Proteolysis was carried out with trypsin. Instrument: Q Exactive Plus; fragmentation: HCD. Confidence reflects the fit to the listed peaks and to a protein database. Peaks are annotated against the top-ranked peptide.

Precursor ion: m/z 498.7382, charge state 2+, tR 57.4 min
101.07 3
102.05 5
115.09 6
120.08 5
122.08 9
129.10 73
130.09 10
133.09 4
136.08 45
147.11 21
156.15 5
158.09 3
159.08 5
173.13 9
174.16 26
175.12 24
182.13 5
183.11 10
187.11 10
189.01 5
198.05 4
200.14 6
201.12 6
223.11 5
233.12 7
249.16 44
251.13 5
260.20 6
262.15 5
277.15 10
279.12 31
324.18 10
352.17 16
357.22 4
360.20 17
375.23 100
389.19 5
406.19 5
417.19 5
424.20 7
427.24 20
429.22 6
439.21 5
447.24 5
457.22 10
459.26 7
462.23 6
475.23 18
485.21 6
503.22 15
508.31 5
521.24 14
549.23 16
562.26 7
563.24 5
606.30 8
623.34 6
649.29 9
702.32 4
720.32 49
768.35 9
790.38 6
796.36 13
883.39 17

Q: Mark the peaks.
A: y1 at 175.12, y3 at 360.20, y4 at 475.23, y5 at 562.26, y6 at 649.29, y7 at 720.32, b2 at 277.15, y1-NH3 at 158.09, y7-H2O at 702.32, a2 at 249.16, Imm-Y at 136.08

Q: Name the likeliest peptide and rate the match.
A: YIASSN(deam)ANR (prob. 0.95)

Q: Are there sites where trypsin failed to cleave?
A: Missed cleavages: none.

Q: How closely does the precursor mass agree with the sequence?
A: The calculated value is m/z 498.7409, and the resulting error is -5.4 ppm.

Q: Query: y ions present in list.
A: y1, y3, y4, y5, y6 and y7.